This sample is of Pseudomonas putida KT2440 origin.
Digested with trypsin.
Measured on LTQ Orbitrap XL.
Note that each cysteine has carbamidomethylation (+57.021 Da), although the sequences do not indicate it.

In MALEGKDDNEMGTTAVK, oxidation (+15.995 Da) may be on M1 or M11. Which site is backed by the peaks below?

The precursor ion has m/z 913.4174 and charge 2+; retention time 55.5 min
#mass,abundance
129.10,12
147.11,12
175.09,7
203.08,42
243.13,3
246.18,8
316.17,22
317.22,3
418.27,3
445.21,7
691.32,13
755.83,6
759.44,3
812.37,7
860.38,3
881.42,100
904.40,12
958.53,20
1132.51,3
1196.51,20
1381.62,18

Modification at M11 explains b2+ at 203.08, b3+ at 316.17 and y11+ at 1196.51; modification at M1 does not. MALEGKDDNEM(ox)GTTAVK, modified at M11.

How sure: 99%
Interpreted peaks:
129.10,y1-H2O+
147.11,y1+
175.09,a2+
203.08,b2+
243.13,int LE
246.18,y2+
316.17,b3+
317.22,y3+
418.27,y4+
445.21,b4+
691.32,y13++
755.83,y14++
812.37,y15++
860.38,b8+
881.42,precursor-CH4SO++
904.40,precursor-H2O++
1132.51,y11-CH4SO+
1196.51,y11+
1381.62,y13+